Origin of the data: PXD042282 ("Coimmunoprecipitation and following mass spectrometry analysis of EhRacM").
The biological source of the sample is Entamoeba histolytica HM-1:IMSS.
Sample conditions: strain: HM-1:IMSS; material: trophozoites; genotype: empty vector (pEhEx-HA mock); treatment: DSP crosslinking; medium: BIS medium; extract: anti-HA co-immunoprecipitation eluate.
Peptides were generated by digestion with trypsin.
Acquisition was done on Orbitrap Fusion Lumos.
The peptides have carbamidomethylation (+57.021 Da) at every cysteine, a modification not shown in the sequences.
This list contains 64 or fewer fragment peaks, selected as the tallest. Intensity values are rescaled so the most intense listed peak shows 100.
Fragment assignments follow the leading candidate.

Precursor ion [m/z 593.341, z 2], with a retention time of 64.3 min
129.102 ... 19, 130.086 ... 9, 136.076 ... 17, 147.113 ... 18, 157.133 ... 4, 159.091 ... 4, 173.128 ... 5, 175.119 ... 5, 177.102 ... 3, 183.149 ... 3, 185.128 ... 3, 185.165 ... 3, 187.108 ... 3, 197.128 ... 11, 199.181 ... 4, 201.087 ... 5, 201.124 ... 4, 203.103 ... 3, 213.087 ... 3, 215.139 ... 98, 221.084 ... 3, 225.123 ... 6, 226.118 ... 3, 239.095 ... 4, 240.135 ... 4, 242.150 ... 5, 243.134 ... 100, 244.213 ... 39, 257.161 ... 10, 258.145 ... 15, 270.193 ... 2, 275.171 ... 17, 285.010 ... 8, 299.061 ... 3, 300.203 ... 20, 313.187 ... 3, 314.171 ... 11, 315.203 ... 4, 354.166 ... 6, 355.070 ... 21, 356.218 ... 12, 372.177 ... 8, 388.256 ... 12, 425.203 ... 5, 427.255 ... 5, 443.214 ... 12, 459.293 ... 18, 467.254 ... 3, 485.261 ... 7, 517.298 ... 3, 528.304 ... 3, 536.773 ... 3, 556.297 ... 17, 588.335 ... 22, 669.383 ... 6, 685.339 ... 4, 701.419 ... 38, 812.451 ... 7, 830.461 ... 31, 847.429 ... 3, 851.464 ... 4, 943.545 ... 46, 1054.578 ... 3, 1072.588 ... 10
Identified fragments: 147.113: y1 | 275.171: y2 | 388.256: y3 | 459.293: y4 | 588.335: y5 | 701.419: y6 | 830.461: y7 | 943.545: y8 | 1072.588: y9 | 243.134: b2 | 356.218: b3 | 485.261: b4 | 129.102: y1-H2O | 130.086: y1-NH3 | 257.161: y2-H2O | 258.145: y2-NH3 | 812.451: y7-H2O | 1054.578: y9-H2O | 225.123: b2-H2O | 467.254: b4-H2O | 215.139: a2 | 157.133: internal AI-CO | 185.128: internal AI | 201.087: internal EA | 242.150: internal IQ | 313.187: internal AIQ | 314.171: internal IEA | 354.166: internal ELE-H2O | 372.177: internal ELE | 427.255: internal IEAI | 443.214: internal EIEA
Match: LELEIEAIQK (99%)
PTMs: none; Formula: C53H92N12O18; Bond coverage: 9 of 9; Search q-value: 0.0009; Taxon: Entamoeba histolytica; Neutral mass: 1184.667 Da; Order taken from the database: none